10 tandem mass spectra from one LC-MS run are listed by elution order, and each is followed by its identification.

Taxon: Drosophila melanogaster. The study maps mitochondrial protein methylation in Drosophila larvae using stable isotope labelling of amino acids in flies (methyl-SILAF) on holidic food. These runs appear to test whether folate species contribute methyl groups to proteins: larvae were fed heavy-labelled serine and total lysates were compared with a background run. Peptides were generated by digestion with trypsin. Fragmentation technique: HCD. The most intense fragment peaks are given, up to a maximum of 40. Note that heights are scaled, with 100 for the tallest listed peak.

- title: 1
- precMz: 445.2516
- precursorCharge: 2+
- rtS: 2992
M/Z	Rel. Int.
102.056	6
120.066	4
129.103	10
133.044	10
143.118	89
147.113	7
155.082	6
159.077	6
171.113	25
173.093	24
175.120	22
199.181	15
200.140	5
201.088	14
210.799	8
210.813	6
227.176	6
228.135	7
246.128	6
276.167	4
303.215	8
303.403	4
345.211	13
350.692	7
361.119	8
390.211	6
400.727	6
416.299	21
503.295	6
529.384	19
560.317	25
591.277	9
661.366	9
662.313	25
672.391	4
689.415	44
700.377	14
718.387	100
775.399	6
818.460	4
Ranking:
#1 AEC[Carbamidomethyl]ILKR (confident)
Source protein: NPC intracellular cholesterol transporter 2 homolog a (Npc2a, Q9VQ62)
Position in protein: 44-50
Peak labels:
102.056 imm. E
133.044 imm. C(cam)
173.093 a(2)
175.120 y(1)
201.088 b(2)
303.215 y(2)
345.211 y(5)^2
361.119 b(3)
400.727 y(6)-18^2
416.299 y(3)
529.384 y(4)
672.391 y(5)-17
689.415 y(5)
818.460 y(6)

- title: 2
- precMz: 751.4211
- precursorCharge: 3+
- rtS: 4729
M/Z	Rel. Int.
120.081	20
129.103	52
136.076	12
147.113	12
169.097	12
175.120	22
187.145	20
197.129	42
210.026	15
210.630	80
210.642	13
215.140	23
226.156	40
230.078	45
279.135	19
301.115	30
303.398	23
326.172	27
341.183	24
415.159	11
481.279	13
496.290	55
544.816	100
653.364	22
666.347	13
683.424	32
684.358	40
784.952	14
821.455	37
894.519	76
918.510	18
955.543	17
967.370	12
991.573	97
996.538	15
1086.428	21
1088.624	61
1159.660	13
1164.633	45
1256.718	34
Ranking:
#1 ITEPKDPSKPAPPPNPAQVLR (fairly confident)
Peak labels:
169.097 internal-PA
175.120 y(1)
187.145 a(2)
197.129 b(2)-18
215.140 b(2)
226.156 internal-PK
326.172 b(3)-18
341.183 internal-PKD
481.279 internal-PSKPA
496.290 y(9)^2
544.816 y(10)^2
653.364 internal-PKDPSK
666.347 b(6)-18
683.424 y(6)
684.358 b(6)
784.952 y(15)^2
894.519 y(8)
991.573 y(9)
996.538 b(9)
1088.624 y(10)
1159.660 y(11)
1164.633 b(11)
1256.718 y(12)

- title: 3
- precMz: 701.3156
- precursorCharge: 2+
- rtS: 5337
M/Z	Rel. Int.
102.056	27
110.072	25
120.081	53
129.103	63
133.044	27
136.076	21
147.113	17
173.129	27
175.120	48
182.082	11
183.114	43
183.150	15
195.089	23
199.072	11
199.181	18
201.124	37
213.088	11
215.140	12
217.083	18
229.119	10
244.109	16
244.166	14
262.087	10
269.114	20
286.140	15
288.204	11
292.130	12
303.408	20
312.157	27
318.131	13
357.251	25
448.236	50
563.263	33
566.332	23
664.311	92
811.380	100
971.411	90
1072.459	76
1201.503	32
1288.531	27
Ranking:
#1 LSETC[Carbamidomethyl]FTDC[Carbamidomethyl]IR (confident)
Source protein: Mitochondrial import inner membrane translocase subunit Tim9 (Tim9a, Q9VYD7)
Position in protein: 31-41
Peak labels:
102.056 imm. E
120.081 imm. F
133.044 imm. C(cam)
173.129 a(2)
175.120 y(1)
183.114 b(2)-18
199.072 internal-SE-18
201.124 b(2)
217.083 internal-SE
262.087 internal-TC[Carbamidomethyl]
288.204 y(2)
312.157 b(3)-18
318.131 internal-SET
448.236 y(3)
563.263 y(4)
664.311 y(5)
811.380 y(6)
971.411 y(7)
1072.459 y(8)
1201.503 y(9)
1288.531 y(10)

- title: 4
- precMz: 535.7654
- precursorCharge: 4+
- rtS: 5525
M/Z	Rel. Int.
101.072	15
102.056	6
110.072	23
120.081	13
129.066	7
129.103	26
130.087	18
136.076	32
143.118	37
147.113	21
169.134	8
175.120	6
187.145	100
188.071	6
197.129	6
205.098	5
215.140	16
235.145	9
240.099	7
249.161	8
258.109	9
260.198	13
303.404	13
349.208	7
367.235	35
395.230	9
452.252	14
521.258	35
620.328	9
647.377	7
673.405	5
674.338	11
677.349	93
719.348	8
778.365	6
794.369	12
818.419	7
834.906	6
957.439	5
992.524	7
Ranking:
#1 TLEQIHEC[Carbamidomethyl]HGFDHYLLK (confident)
Source protein: Large ribosomal subunit protein bL28m (mRpL28, Q9VMX0)
Position in protein: 136-152
Peak labels:
101.072 imm. Q
102.056 imm. E
110.072 imm. H
120.081 imm. F
129.103 y(1)-18
130.087 y(1)-17
136.076 imm. Y
147.113 y(1)
187.145 y(3)^2
197.129 b(2)-18
215.140 b(2)
260.198 y(2)
673.405 y(5)
778.365 y(12)^2
834.906 y(13)^2
992.524 y(8)

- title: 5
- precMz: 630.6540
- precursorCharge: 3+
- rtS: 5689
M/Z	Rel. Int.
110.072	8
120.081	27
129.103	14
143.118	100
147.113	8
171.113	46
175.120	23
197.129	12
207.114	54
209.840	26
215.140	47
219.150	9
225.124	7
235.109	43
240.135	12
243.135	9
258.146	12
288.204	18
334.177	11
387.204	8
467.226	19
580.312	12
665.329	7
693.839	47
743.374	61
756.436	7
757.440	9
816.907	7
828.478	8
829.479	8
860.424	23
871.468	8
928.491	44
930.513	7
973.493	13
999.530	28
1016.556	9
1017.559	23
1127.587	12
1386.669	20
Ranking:
#1 AVSFVGSDQAGKYIYER (confident)
Peak labels:
120.081 imm. F
143.118 a(2)
171.113 b(2)
175.120 y(1)
207.114 internal-SF-28
235.109 internal-SF
240.135 b(3)-18
258.146 b(3)
334.177 internal-VSF
387.204 b(4)-18
467.226 y(3)
580.312 y(4)
665.329 y(11)^2
693.839 y(12)^2
743.374 y(5)
816.907 y(14)^2
860.424 y(15)^2
871.468 y(6)
928.491 y(7)
999.530 y(8)
1127.587 y(9)
1386.669 y(12)

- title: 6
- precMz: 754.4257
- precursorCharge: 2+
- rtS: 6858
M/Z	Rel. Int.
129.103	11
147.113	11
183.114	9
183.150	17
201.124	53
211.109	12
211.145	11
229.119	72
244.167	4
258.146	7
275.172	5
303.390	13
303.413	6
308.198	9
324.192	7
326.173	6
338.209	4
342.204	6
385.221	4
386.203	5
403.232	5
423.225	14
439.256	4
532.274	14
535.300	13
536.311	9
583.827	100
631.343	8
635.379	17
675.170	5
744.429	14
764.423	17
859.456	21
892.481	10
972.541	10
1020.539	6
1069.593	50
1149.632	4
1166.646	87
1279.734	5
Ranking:
#1 EVLPPIDLVEQQK (confident)
Source protein: NADH dehydrogenase [ubiquinone] 1 alpha subcomplex subunit 7 (ND-B14.5A, Q8SYB3)
Position in protein: 65-77
Peak labels:
129.103 y(1)-18
147.113 y(1)
183.150 internal-LP-28
201.124 a(2)
211.109 b(2)-18
211.145 internal-LP
229.119 b(2)
258.146 y(2)-17
275.172 y(2)
308.198 internal-LPP
324.192 b(3)-18
326.173 internal-PID
342.204 b(3)
385.221 y(3)-18
386.203 y(3)-17
403.232 y(3)
423.225 internal-PPID
439.256 b(4)
532.274 y(4)
535.300 y(9)^2
536.311 b(5)
583.827 y(10)^2
631.343 y(5)
635.379 internal-PPIDLV
744.429 y(6)
764.423 b(7)
859.456 y(7)
972.541 y(8)
1069.593 y(9)
1166.646 y(10)
1279.734 y(11)

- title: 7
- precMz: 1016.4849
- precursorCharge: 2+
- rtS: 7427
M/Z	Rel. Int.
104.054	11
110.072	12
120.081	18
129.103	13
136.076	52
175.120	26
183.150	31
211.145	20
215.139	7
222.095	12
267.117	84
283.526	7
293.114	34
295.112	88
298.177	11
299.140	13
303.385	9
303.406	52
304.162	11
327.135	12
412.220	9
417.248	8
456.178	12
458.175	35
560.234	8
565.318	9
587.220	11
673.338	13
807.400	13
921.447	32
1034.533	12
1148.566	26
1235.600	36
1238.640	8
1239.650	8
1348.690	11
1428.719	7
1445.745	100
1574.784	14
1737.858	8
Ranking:
#1 MYYEPLSNINNEFIER (confident)
Peak labels:
104.054 imm. M
120.081 imm. F
136.076 imm. Y
175.120 y(1)
183.150 internal-PL-28
211.145 internal-PL
267.117 a(2)
293.114 internal-YE
295.112 b(2)
298.177 internal-PLS
299.140 internal-YY-28
304.162 y(2)
327.135 internal-YY
412.220 internal-PLSN
417.248 y(3)
456.178 internal-YYE
458.175 b(3)
587.220 b(4)
807.400 y(6)
921.447 y(7)
1034.533 y(8)
1148.566 y(9)
1235.600 y(10)
1348.690 y(11)
1428.719 y(12)-17
1445.745 y(12)
1574.784 y(13)
1737.858 y(14)

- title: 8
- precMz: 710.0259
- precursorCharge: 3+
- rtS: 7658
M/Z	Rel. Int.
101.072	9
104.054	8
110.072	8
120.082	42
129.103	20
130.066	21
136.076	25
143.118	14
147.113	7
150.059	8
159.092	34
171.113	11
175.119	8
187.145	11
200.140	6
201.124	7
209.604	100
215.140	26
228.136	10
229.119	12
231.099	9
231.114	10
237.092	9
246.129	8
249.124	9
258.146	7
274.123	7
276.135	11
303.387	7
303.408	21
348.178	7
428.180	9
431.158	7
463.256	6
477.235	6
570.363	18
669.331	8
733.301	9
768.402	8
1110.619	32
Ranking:
#1 C[Carbamidomethyl]LIGEC[Carbamidomethyl]WVPTNDLPVVQK (fairly confident)
Source protein: V-type proton ATPase subunit a (Vha100-2, Q9VE75)
Position in protein: 318-335
Peak labels:
101.072 imm. Q
129.103 y(1)-18
147.113 y(1)
159.092 imm. W
246.129 a(2)
258.146 y(2)-17
274.123 b(2)
428.180 internal-PTND
570.363 y(5)
733.301 b(6)
1110.619 y(10)

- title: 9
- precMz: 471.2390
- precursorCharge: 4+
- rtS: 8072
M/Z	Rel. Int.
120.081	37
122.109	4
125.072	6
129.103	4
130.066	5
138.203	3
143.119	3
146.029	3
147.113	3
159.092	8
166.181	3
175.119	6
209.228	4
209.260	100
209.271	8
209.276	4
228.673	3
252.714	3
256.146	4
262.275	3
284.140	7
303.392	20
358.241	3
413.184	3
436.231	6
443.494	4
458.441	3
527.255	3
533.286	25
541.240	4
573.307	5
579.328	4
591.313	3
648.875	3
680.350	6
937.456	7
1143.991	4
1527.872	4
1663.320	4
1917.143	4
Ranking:
#1 KFDLSAPWEQFPNFR (fairly confident)
Source protein: NADH dehydrogenase [ubiquinone] iron-sulfur protein 3, mitochondrial (ND-30, Q9VZU4)
Position in protein: 234-248
Peak labels:
120.081 imm. F
159.092 imm. W
175.119 y(1)
413.184 internal-PWE
436.231 y(3)
533.286 y(4)
541.240 internal-PWEQ
573.307 b(5)-18
591.313 b(5)
680.350 y(5)
937.456 y(7)

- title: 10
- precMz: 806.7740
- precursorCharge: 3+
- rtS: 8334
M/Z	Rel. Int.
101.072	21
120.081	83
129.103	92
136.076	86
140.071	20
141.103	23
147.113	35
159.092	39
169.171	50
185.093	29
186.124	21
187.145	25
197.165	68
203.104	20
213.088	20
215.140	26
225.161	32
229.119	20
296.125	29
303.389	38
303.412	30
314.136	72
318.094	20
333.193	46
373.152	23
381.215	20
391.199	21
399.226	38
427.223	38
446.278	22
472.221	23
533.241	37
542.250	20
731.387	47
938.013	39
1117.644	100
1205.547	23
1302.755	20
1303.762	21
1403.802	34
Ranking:
#1 ETTIVWDAVTGKPLYNALLWK (fairly confident)
Source protein: glycerol kinase (Gk2, Q961K9)
Position in protein: 115-135
Peak labels:
129.103 y(1)-18
136.076 imm. Y
147.113 y(1)
159.092 imm. W
203.104 a(2)
213.088 b(2)-18
314.136 b(3)-18
333.193 y(2)
373.152 internal-WDA
391.199 internal-LYN
427.223 b(4)-18
446.278 y(3)
472.221 internal-VWDA
938.013 y(16)^2
1117.644 y(9)
1302.755 y(11)
1303.762 y(11) iso1
1403.802 y(12)